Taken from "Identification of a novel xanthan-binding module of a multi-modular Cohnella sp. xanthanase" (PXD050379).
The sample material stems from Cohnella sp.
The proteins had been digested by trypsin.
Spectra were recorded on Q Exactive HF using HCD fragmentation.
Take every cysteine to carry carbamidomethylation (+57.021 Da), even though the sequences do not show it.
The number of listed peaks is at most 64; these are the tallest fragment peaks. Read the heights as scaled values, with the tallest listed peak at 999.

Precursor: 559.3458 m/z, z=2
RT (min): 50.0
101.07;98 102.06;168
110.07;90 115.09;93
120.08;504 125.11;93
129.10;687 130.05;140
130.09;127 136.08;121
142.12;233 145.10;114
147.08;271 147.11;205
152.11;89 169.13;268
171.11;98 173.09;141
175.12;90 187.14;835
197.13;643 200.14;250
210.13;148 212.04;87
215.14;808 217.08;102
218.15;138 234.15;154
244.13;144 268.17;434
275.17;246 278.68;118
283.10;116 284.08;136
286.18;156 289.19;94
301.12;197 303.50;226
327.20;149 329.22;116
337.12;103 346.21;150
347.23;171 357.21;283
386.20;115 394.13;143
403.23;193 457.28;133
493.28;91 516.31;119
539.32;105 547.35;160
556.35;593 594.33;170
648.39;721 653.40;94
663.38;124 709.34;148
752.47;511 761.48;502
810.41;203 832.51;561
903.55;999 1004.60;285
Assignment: LTAAITTVLSK
Probability correct: 99%
Also possible: -
PTMs: none | Chemical formula: C50H92N12O16 | Monoisotopic mass: 1116.6754 Da | Cleavages seen: 9 of 10 | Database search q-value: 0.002 | Termini: one end was not made by the enzyme
Fragment annotation: 903.55 [y9] | 187.14 [a2] | 215.14 [b2] | 648.39 [y6] | 129.10 [y1-H2O] | 197.13 [b2-H2O] | 832.51 [y8] | 761.48 [y7] | 268.17 [b3-H2O] | 1004.60 [y10] | 357.21 [b4] | 147.11 [y1] | 347.23 [y3] | 547.35 [y5] | 286.18 [b3] | 234.15 [y2] | 244.13 [internal TAA] | 173.09 [internal TA] | 130.09 [y1-NH3] | 329.22 [y3-H2O] | 145.10 [internal TA-CO]